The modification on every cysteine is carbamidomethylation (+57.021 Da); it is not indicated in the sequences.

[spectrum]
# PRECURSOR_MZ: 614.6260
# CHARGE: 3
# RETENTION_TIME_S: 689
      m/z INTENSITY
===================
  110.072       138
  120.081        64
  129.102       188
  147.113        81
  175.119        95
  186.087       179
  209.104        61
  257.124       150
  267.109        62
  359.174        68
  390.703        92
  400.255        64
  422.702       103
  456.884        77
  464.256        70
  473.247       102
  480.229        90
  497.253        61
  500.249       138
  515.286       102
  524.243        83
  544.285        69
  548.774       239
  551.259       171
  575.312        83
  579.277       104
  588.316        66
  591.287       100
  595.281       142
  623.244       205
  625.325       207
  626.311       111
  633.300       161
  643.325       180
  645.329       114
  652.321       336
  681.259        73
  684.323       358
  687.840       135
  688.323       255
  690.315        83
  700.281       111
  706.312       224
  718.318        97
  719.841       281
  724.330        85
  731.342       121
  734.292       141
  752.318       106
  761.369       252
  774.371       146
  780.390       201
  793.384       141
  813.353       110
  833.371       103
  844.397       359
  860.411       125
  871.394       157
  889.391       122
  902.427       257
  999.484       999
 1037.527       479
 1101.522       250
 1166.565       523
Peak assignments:
147.113: y1
464.256: y4
579.277: y5
844.397: y7
422.702: y7²⁺
1101.522: y10
684.323: y12²⁺
719.841: y13²⁺
793.384: y14²⁺
186.087: b2
257.124: b3
718.318: b14²⁺
129.102: y1-H2O
400.255: y4-CH4SO
515.286: y5-CH4SO
690.315: y6-NH3
390.703: y7-CH4SO²⁺
652.321: y12-CH4SO²⁺
687.840: y13-CH4SO²⁺
110.072: imm H
120.081: imm F
Top hit: ANAFAHESGIHQDGM[+15.9949]LK
Confidence in the match: high, 99%
PTMs: oxidation on M15; Formula: C78H120N24O26S; Monoisotopic mass: 1840.8526 Da; Precursor error: +1.9 ppm; Bond coverage: 10 of 16; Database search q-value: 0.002; From protein: 2-isopropylmalate synthase (PPAR00522_LOCUS18002, A0A7S0VD69); Protein positions: 354-370; Precursor neutral mass: 1840.856 Da; Cleavage: one end was not made by the enzyme

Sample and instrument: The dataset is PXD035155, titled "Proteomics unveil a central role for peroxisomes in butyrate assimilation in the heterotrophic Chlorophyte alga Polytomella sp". The sample was obtained from Polytomella sp. SAG 198.80. Conditions of this sample: strain: SAG 198.80; material: cells; medium: HAP medium with acetate (1 gC/L); time: exponential growth phase. Protease for the digest: trypsin. The measurements were made on Q Exactive HF.